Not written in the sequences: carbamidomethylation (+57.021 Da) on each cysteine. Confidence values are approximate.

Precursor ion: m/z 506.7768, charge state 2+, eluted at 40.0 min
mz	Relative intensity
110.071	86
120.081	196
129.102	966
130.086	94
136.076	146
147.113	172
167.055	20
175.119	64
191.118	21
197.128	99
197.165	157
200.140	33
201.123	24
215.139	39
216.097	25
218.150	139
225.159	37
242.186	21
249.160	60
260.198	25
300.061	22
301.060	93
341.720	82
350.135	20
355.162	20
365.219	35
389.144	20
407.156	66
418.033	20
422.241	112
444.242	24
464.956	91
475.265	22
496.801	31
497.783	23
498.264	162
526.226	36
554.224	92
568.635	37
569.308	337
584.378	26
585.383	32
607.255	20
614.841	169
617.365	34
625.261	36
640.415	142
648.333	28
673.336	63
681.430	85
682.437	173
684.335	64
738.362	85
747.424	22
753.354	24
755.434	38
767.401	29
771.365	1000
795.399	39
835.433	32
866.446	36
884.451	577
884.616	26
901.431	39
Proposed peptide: KISDFGFAK
Chance of being right: 0.99
Competing matches: none
PTMs: none | Calculated monoisotopic mass: 1011.5389 Da | Explained intensity: 64% | Protein's organism: Homo sapiens | Precursor neutral mass: 1011.539 Da | Residues whose order the peaks leave open: none
Fragment ions:
* 147.113 = y1
* 218.150 = y2
* 365.219 = y3
* 422.241 = y4
* 569.308 = y5
* 684.335 = y6
* 771.365 = y7
* 884.451 = y8
* 242.186 = b2
* 444.242 = b4
* 648.333 = b6
* 795.399 = b7
* 866.446 = b8
* 129.102 = y1-H2O
* 130.086 = y1-NH3
* 200.140 = y2-H2O
* 201.123 = y2-NH3
* 753.354 = y7-H2O
* 225.159 = b2-NH3
* 498.264 = precursor-NH3++
* 350.135 = int(SDF)
* 407.156 = int(SDFG)
* 120.081 = F immonium

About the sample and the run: Biological source: Homo sapiens. Precursor fragmentation: HCD.